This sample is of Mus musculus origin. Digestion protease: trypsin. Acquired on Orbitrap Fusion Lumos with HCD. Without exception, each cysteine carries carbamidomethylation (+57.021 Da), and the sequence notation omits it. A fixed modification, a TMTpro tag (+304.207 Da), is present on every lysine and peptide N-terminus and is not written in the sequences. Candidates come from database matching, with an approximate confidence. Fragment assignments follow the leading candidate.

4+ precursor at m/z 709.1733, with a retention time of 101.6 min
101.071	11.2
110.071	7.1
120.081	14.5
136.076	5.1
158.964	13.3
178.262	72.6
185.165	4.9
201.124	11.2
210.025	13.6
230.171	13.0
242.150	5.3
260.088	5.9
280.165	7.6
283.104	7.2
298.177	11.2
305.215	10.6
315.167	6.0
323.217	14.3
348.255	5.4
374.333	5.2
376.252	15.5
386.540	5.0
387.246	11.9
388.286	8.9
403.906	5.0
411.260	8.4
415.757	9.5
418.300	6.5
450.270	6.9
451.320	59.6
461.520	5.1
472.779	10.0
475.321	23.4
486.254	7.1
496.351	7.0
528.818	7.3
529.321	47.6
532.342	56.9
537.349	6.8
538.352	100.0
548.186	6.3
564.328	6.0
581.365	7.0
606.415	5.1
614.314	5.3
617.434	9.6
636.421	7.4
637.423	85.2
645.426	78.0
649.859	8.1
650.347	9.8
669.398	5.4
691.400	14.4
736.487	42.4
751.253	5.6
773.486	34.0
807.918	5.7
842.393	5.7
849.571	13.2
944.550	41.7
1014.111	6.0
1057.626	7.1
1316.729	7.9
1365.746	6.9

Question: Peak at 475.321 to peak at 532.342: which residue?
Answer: The interval measures 57.021 and matches glycine (G), residue mass 57.021.

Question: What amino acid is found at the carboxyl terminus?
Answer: Lysine, i.e. K.

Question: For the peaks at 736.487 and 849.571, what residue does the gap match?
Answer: The gap is 113.084, which matches leucine or isoleucine (L/I), residue mass 113.084.

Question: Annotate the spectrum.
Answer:
451.320  y1 +K
538.352  y2 +S
637.423  y3 +V
736.487  y4 +V
849.571  y5 +L
376.252  b1 +A
475.321  b2 +V
532.342  b3 +G
645.426  b4 +I
773.486  b5 +Q
944.550  b7 +GN
1057.626  b8 +L
348.255  a1
617.434  a4
201.124  LS internal
242.150  IQ internal
260.088  SGD internal
315.167  NLS internal
101.071  imm. Q
305.215  whole tag

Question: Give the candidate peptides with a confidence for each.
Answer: AVGIQGNLSGDLLQSGGLLVVSK
Certainty: very high

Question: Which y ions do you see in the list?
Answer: y1, y2, y3, y4 and y5.

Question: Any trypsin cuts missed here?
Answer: None present.

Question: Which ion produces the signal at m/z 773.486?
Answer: The peak at m/z 773.486 is b5: the first 5 residues (AVGIQ), charge 1+.